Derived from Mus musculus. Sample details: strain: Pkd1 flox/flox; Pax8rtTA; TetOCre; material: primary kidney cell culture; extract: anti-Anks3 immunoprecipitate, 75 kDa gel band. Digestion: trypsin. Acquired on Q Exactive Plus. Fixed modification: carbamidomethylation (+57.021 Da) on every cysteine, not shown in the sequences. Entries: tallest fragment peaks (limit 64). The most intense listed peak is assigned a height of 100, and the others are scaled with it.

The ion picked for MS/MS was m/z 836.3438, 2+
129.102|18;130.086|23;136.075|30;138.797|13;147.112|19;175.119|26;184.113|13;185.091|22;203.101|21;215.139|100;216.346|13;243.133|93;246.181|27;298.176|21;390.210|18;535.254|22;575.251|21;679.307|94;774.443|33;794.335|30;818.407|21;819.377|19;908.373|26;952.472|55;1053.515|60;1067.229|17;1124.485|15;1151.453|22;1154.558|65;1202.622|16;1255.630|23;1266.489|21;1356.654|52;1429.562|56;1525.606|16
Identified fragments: none
Ranking: unassigned
Observed mass: 1670.673 Da